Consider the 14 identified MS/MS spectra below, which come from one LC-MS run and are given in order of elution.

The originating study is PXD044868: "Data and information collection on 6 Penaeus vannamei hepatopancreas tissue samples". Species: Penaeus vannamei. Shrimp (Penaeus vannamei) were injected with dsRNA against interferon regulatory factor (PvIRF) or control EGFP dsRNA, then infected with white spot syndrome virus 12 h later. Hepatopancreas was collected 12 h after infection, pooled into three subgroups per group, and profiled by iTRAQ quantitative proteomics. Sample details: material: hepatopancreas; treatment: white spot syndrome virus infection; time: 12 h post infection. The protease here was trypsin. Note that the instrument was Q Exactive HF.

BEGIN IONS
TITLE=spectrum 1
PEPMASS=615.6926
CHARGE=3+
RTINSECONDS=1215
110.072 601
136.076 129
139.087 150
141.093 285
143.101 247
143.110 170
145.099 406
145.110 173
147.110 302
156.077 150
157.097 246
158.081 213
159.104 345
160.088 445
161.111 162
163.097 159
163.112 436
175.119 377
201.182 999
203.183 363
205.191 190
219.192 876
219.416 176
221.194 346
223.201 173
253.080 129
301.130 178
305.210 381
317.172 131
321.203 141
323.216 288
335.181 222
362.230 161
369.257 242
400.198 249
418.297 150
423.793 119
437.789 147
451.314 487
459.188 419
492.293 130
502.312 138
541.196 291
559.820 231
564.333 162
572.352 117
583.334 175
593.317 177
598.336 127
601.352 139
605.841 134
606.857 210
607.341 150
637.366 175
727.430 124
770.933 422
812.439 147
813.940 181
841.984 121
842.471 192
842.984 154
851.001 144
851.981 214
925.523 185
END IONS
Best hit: (itraq8)-K(itraq8)HEDFEK(itraq8) - strong, 90%
Peak labels: 110.07 -> immonium H, 305.21 -> tag ion, 369.26 -> b1(2+), 437.79 -> b2(2+), 451.31 -> y1, 502.31 -> b3(2+), 559.82 -> b4(2+), 727.43 -> y3, 842.47 -> y4

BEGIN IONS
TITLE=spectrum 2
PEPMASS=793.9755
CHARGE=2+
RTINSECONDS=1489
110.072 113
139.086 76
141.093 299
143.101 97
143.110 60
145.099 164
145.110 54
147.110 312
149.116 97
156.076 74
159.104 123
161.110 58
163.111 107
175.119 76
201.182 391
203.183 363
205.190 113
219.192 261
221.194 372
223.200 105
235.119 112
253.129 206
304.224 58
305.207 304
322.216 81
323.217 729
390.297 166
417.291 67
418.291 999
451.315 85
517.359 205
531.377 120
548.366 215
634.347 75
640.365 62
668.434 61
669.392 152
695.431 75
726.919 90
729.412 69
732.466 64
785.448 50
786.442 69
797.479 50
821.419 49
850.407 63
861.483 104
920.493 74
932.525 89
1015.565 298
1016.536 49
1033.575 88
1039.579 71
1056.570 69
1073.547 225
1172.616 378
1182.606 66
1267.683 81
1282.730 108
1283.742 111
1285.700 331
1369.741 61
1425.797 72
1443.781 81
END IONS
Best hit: (itraq8)-LLHENQPK(itraq8) - very strong, 98%
Peak labels: 110.07 -> immonium H, 390.30 -> a1, 418.29 -> b1, 451.32 -> y1, 531.38 -> b2, 548.37 -> y2, 668.43 -> b3, 785.45 -> precursor-NH3(2+), 797.48 -> b4, 1039.58 -> b6, 1056.57 -> y6

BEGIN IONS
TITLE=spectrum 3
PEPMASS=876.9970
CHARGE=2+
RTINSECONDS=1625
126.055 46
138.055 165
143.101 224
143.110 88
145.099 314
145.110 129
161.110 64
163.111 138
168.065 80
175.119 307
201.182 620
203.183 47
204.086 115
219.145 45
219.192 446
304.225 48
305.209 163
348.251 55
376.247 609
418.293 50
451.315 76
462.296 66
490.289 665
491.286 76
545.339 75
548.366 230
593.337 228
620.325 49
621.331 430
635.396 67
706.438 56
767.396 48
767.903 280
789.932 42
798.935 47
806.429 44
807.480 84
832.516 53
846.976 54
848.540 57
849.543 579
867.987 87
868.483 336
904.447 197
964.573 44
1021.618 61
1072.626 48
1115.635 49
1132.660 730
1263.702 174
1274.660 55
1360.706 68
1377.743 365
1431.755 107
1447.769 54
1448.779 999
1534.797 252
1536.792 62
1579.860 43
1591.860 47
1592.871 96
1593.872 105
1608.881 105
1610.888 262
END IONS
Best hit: (itraq8)-ANMPADK(itraq8)LER - very strong, 99%
Peak labels: 175.12 -> y1, 348.25 -> a1, 376.25 -> b1, 462.30 -> a2, 490.29 -> b2, 593.34 -> a3, 621.33 -> b3, 789.93 -> b9(2+), 832.52 -> y4-NH3, 849.54 -> y4, 867.99 -> precursor-H2O(2+), 868.48 -> precursor-NH3(2+), 904.45 -> b6, 964.57 -> y5, 1115.64 -> y7-NH3, 1132.66 -> y7, 1263.70 -> y8, 1360.71 -> y9-NH3, 1377.74 -> y9

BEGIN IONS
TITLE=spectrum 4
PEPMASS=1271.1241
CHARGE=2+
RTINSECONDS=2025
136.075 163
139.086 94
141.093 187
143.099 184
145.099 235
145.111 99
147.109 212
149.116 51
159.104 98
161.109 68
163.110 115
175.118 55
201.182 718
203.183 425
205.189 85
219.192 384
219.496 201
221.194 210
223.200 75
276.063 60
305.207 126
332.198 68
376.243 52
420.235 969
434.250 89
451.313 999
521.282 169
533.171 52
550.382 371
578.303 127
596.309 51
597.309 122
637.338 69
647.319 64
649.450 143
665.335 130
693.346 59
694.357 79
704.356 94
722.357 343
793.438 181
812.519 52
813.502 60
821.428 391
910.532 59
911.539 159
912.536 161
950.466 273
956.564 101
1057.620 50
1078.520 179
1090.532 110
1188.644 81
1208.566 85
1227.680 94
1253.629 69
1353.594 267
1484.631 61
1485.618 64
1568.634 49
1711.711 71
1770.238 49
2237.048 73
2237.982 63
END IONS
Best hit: (itraq8)-DTGSGVEQC(cam)DMTGSYVVK(itraq8) - very strong, 99%
Peak labels: 136.08 -> immonium Y, 276.06 -> int(C(cam)D), 420.24 -> b1, 451.31 -> y1, 521.28 -> b2, 550.38 -> y2, 578.30 -> b3, 637.34 -> a4, 647.32 -> b4-H2O, 649.45 -> y3, 665.34 -> b4, 694.36 -> a5, 704.36 -> b5-H2O, 722.36 -> b5, 812.52 -> y4, 821.43 -> b6, 950.47 -> b7, 956.56 -> y6, 1057.62 -> y7, 1078.52 -> b8, 1188.64 -> y8, 1353.59 -> b10, 1484.63 -> b11, 1568.63 -> b12-NH3, 1711.71 -> b14-H2O

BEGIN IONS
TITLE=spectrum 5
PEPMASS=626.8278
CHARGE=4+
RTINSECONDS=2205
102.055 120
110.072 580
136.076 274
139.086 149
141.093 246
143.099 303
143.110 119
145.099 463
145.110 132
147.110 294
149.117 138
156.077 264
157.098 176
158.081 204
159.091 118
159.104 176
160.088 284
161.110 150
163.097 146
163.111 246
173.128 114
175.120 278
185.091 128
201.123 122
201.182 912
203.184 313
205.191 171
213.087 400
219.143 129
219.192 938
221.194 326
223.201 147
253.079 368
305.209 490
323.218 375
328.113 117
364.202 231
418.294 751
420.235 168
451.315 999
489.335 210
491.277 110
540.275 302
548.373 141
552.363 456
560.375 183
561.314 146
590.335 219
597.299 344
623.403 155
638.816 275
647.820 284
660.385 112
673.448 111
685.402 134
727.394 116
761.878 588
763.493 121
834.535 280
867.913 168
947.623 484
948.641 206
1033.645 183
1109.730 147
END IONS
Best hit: (itraq8)-RTEC(cam)IDNTLDPDFATK(itraq8) - very strong, 99%
Peak labels: 102.06 -> immonium E, 328.11 -> int(DPD), 451.32 -> y1, 540.28 -> b6(2+), 552.36 -> y2, 597.30 -> b7(2+), 623.40 -> y3, 638.82 -> b8-H2O(2+), 647.82 -> b8(2+), 761.88 -> b10(2+), 867.91 -> b12(2+)

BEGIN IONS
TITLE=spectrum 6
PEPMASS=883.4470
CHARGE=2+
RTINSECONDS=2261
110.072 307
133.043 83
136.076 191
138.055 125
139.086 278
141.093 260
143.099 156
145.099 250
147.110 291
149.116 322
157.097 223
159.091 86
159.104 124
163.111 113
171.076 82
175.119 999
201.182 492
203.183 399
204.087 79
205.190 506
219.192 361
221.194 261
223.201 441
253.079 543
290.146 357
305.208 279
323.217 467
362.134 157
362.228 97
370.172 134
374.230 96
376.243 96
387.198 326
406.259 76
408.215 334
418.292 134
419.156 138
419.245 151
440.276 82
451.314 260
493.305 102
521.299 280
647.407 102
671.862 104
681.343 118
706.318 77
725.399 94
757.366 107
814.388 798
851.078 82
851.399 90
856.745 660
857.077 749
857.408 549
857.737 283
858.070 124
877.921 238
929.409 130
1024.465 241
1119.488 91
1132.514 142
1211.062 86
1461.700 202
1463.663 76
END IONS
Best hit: (itraq8)-TLQFHEMGLDDR - strong, 90%
Peak labels: 110.07 -> immonium H, 175.12 -> y1, 290.15 -> y2, 406.26 -> b1, 647.41 -> b3, 706.32 -> y6, 1119.49 -> y9

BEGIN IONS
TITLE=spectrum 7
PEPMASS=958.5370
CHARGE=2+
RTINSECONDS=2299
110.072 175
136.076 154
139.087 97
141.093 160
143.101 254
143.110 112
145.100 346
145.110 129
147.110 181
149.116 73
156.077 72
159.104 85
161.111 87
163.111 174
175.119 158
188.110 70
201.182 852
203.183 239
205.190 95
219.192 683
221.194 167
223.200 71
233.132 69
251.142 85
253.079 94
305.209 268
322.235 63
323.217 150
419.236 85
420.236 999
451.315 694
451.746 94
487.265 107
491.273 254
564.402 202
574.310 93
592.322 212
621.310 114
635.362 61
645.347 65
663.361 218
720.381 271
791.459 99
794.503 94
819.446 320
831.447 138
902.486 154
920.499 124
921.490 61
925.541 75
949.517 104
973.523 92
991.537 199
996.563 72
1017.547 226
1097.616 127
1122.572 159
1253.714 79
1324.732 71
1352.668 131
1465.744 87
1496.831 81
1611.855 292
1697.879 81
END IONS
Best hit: (itraq8)-DATAGVTAMTEIK(itraq8) - very strong, 99%
Peak labels: 420.24 -> b1, 451.32 -> y1, 491.27 -> b2, 564.40 -> y2, 574.31 -> b3-H2O, 592.32 -> b3, 635.36 -> a4, 645.35 -> b4-H2O, 663.36 -> b4, 720.38 -> b5, 791.46 -> a6, 794.50 -> y4, 819.45 -> b6, 902.49 -> b7-H2O, 920.50 -> b7, 925.54 -> y5, 949.52 -> precursor-H2O(2+), 973.52 -> b8-H2O, 991.54 -> b8, 996.56 -> y6, 1097.62 -> y7, 1122.57 -> b9, 1253.71 -> y9, 1324.73 -> y10, 1352.67 -> b11, 1465.74 -> b12, 1496.83 -> y12

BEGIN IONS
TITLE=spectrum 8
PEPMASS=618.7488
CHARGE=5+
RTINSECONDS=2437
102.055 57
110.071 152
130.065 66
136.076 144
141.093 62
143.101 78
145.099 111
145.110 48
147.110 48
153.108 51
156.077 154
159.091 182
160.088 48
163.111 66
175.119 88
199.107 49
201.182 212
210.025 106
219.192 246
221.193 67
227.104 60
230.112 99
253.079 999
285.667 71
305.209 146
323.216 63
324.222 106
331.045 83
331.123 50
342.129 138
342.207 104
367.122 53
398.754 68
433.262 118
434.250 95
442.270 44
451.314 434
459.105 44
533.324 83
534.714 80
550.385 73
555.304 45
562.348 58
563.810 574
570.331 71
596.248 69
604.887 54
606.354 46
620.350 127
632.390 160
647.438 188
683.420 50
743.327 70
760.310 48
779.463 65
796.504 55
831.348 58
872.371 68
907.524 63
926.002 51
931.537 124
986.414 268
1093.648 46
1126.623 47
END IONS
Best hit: (itraq8)-QHLLSQDLPEDWDK(itraq8)EPVK(itraq8) - very strong, 99%
Peak labels: 102.06 -> immonium E, 110.07 -> immonium H, 159.09 -> immonium W, 285.67 -> b2(2+), 305.21 -> tag ion, 324.22 -> y3(2+), 331.12 -> int(SQD), 342.13 -> int(PED), 342.21 -> b3(2+), 398.75 -> b4(2+), 433.26 -> b5-H2O(2+), 442.27 -> b5(2+), 451.31 -> y1, 550.39 -> y2, 555.30 -> b7-NH3(2+), 563.81 -> b7(2+), 570.33 -> b2, 604.89 -> y5(2+), 620.35 -> b8(2+), 647.44 -> y3, 683.42 -> b3, 779.46 -> b4-NH3, 796.50 -> b4, 926.00 -> y10(2+), 1126.62 -> b7

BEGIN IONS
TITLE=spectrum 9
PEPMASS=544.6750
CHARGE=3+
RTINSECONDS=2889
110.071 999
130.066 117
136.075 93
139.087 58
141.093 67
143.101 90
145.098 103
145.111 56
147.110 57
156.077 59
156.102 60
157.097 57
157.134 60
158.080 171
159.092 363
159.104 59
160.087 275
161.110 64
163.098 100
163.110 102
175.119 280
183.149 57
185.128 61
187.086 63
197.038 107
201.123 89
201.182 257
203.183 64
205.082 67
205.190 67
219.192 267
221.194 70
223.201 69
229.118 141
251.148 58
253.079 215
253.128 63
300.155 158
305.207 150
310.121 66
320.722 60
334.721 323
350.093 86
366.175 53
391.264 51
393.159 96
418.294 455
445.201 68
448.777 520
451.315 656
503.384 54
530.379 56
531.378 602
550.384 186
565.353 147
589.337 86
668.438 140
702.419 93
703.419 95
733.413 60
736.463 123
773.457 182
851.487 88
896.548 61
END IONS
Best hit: (itraq8)-LLHLDWVK(itraq8) - very strong, 99%
Peak labels: 110.07 -> immonium H, 159.09 -> immonium W, 201.12 -> int(LD-CO), 229.12 -> int(LD), 251.15 -> int(LH), 334.72 -> b3(2+), 366.18 -> int(HLD), 391.26 -> b4(2+), 418.29 -> b1, 448.78 -> b5(2+), 451.32 -> y1, 503.38 -> a2, 531.38 -> b2, 550.38 -> y2, 668.44 -> b3, 736.46 -> y3, 851.49 -> y4, 896.55 -> b5

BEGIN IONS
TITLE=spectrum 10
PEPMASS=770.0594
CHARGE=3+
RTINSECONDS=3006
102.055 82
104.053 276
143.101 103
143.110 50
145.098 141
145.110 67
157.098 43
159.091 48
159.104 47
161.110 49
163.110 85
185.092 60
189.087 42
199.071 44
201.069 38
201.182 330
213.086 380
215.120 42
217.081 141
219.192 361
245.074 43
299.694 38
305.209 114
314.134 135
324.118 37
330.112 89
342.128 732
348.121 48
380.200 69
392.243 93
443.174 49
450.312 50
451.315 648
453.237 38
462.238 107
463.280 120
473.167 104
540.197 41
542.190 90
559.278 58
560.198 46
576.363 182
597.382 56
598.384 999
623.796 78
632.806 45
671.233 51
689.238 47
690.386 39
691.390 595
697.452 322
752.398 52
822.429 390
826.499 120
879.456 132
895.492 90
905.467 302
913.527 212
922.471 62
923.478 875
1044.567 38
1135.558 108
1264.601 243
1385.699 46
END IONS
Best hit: (itraq8)-SALDMTPDEMSEVFK(itraq8) - very strong, 99%
Peak labels: 102.06 -> immonium E, 104.05 -> immonium M, 185.09 -> int(PD-CO), 189.09 -> int(SE-CO), 199.07 -> int(SE-H2O), 213.09 -> int(PD), 217.08 -> int(SE), 245.07 -> int(DE), 299.69 -> y2(2+), 305.21 -> tag ion, 314.13 -> int(TPD), 324.12 -> int(PDE-H2O), 330.11 -> int(DMT-H2O), 342.13 -> int(PDE), 348.12 -> int(DMT), 392.24 -> b1, 443.17 -> int(TPDE), 451.32 -> y1, 463.28 -> b2, 473.17 -> int(PDEM), 560.20 -> int(PDEMS), 576.36 -> b3, 598.38 -> y2, 689.24 -> int(PDEMSE), 691.39 -> b4, 697.45 -> y3, 822.43 -> b5, 826.50 -> y4, 905.47 -> b6-H2O, 913.53 -> y5, 923.48 -> b6, 1044.57 -> y6, 1135.56 -> b8, 1264.60 -> b9, 1385.70 -> y9

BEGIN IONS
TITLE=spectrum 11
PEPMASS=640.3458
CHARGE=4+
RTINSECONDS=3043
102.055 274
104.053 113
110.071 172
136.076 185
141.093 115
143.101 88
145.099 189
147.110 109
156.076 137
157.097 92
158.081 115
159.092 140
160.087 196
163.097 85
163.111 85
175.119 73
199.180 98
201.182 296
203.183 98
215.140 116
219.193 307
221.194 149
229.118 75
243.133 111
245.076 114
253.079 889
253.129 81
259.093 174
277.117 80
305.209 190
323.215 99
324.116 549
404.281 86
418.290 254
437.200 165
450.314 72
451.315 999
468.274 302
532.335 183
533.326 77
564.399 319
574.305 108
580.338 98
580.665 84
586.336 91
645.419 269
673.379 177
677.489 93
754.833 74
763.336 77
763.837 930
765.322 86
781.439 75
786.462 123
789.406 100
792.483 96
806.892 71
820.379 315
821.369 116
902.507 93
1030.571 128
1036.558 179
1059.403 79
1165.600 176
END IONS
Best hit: (itraq8)-YPENHSYSEDLIELIK(itraq8) - strong, 90%
Peak labels: 102.06 -> immonium E, 110.07 -> immonium H, 136.08 -> immonium Y, 305.21 -> tag ion, 451.32 -> y1, 468.27 -> b1, 564.40 -> y2, 677.49 -> y3, 754.83 -> b10-H2O(2+), 763.84 -> b10(2+), 820.38 -> b11(2+)

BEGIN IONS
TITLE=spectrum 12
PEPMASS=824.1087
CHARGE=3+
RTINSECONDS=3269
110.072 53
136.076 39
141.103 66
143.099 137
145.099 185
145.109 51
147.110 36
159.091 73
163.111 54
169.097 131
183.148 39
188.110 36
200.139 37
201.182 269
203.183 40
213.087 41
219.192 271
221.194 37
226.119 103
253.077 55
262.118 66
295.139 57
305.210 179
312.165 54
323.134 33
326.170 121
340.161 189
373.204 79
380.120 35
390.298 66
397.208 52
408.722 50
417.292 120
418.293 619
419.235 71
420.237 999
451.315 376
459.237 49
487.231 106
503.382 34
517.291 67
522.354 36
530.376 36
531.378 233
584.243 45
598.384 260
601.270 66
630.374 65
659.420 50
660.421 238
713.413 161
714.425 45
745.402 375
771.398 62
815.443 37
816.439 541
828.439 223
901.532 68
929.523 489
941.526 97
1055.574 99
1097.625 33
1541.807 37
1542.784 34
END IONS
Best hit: (itraq8)-DPLDALPAGNFNLDDFK(itraq8) - very strong, 99%
Peak labels: 141.10 -> int(PA-CO), 169.10 -> int(PA), 226.12 -> int(PAG), 262.12 -> int(NF), 305.21 -> tag ion, 326.17 -> int(PLD), 340.16 -> int(PAGN), 397.21 -> int(PLDA), 420.24 -> b1, 451.32 -> y1, 487.23 -> int(PAGNF), 517.29 -> b2, 598.38 -> y2, 601.27 -> int(PAGNFN), 630.37 -> b3, 713.41 -> y3, 745.40 -> b4, 771.40 -> y11(2+), 816.44 -> b5, 828.44 -> y4, 901.53 -> a6, 929.52 -> b6, 941.53 -> y5, 1055.57 -> y6, 1097.63 -> b8, 1541.81 -> y11

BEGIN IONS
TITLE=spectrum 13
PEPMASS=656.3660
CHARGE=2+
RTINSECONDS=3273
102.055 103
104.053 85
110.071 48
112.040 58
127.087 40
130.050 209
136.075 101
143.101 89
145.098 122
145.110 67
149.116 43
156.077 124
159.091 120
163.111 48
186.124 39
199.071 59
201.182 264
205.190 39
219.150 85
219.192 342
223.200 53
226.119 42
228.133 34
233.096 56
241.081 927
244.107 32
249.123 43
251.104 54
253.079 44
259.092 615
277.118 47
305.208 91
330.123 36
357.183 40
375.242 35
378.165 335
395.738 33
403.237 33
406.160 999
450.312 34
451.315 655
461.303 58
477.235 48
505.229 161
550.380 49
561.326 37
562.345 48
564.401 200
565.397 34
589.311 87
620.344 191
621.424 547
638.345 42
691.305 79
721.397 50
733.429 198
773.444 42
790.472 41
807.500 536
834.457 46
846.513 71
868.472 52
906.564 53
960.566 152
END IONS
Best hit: (ac)-SEFVWGLK(itraq8) - very strong, 99%
Peak labels: 102.06 -> a1, 130.05 -> b1, 159.09 -> immonium W, 241.08 -> b2-H2O, 244.11 -> int(WG), 249.12 -> int(EF-CO), 259.09 -> b2, 277.12 -> int(EF), 378.17 -> a3, 395.74 -> y4-NH3(2+), 406.16 -> b3, 451.32 -> y1, 477.24 -> a4, 505.23 -> b4, 564.40 -> y2, 621.42 -> y3, 691.31 -> b5, 790.47 -> y4-NH3, 807.50 -> y4, 906.56 -> y5

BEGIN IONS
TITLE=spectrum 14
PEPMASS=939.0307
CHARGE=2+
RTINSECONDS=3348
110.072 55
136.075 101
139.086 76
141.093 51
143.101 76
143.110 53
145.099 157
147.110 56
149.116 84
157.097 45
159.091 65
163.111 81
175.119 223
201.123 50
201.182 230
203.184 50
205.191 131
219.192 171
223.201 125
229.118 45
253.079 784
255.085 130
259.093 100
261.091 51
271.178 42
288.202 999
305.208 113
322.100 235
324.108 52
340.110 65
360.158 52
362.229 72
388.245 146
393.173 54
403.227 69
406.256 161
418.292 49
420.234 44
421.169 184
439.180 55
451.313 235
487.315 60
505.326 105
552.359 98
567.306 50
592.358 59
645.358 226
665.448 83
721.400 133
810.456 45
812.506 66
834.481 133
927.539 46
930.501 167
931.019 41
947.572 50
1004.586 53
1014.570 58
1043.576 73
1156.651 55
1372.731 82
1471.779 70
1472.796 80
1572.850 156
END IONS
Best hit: (itraq8)-TVSELLGIDLEDIR - very strong, 99%
Peak labels: 175.12 -> y1, 271.18 -> y2-NH3, 288.20 -> y2, 305.21 -> tag ion, 403.23 -> y3, 406.26 -> b1, 487.32 -> b2-H2O, 505.33 -> b2, 592.36 -> b3, 645.36 -> y5, 721.40 -> b4, 834.48 -> b5, 930.50 -> y8, 947.57 -> b6, 1004.59 -> b7, 1043.58 -> y9, 1156.65 -> y10, 1372.73 -> y12, 1471.78 -> y13